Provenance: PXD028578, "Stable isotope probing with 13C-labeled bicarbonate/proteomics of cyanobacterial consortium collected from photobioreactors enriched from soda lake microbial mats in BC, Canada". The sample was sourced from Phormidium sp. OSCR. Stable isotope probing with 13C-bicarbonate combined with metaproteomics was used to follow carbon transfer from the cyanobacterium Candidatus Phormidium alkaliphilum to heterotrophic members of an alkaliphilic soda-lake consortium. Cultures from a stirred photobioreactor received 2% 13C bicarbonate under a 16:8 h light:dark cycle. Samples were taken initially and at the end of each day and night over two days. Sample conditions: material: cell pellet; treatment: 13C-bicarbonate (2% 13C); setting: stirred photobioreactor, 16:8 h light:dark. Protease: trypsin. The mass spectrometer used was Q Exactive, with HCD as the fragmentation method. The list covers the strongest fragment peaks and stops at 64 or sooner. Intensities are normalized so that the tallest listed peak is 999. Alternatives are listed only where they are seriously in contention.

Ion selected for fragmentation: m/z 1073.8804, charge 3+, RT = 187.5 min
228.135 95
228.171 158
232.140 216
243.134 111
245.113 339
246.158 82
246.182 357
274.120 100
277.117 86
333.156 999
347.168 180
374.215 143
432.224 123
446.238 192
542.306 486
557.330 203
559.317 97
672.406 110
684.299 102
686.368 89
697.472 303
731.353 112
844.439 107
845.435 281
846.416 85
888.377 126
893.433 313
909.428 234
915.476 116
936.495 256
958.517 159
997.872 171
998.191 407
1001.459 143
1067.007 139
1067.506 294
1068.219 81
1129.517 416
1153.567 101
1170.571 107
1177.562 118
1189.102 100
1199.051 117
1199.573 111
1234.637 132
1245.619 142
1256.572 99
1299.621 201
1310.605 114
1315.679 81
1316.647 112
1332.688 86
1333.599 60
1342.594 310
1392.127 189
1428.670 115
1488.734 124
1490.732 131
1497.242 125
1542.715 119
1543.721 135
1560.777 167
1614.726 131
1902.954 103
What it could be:
#1 VKSESGE(me)IAGIFEAVQASDTDLGSKEPVDVK, very low
#2 VKSE(me)SGEIAGIFEAVQASDTDLGSKEPVDVK, very low
The site of the modification is ambiguous.
Neutral mass: 3218.619 Da
Assignments for the first candidate:
y2	246.182
y5	557.330
y6	686.368
y9	958.517
y15	1560.777
y25++	1316.647
b2	228.171
b7	731.353
b8	844.439
b9	915.476
y15-NH3	1543.721
parent-NH3+++	1068.219